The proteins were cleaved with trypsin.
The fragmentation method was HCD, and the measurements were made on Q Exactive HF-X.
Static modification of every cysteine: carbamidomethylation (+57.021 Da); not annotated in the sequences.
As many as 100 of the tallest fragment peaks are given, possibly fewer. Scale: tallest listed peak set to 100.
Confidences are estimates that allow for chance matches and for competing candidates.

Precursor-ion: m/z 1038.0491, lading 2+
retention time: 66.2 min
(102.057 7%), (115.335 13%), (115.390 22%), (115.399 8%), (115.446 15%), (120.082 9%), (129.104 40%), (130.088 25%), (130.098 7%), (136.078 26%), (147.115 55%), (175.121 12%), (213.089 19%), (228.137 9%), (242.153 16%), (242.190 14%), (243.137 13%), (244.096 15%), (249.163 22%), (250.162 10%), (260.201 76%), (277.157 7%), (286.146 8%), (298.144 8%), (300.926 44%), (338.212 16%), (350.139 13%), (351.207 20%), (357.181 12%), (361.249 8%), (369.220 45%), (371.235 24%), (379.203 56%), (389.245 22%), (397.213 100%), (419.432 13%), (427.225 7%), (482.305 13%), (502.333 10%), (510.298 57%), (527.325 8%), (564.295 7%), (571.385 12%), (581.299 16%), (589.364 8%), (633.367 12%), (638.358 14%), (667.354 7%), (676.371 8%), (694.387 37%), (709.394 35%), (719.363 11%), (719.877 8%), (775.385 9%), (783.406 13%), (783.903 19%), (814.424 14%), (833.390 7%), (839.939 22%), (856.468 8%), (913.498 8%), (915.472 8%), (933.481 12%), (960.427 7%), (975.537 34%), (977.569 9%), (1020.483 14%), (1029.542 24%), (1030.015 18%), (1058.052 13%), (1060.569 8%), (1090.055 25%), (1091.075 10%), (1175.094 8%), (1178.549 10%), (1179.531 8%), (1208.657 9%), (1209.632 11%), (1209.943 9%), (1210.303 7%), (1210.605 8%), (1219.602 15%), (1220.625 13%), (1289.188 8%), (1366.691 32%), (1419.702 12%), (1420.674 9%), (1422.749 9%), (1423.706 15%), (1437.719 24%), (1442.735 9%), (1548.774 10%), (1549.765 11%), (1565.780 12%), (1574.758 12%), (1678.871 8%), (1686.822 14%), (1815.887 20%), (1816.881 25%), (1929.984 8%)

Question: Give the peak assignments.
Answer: 147.115 y1; 260.201 y2; 389.245 y3; 502.333 y4; 633.367 y5; 975.537 y8; 1219.602 y10; 1366.691 y11; 1437.719 y12; 719.363 y12(2+); 1565.780 y13; 1678.871 y14; 839.939 y14(2+); 298.144 b3; 397.213 b4; 510.298 b5; 638.358 b6; 709.394 b7; 856.468 b8; 1686.822 b15; 1815.887 b16; 129.104 y1-H2O; 130.088 y1-NH3; 242.190 y2-H2O; 371.235 y3-H2O; 1419.702 y12-H2O; 1548.774 y13-NH3; 379.203 b4-H2O; 369.220 a4; 482.305 a5; 242.153 int IQ; 243.137 int IE; 102.057 immonium E; 120.082 immonium F; 1549.765 y13-NH3 13C; 1816.881 b16 13C

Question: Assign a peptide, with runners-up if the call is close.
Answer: [Gln->pyro-Glu]-QVSVIQAFEDGREMIELK (fairly confident)

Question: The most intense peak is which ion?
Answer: m/z 397.213 is b4: the first 4 residues (QVSV), charge 1+.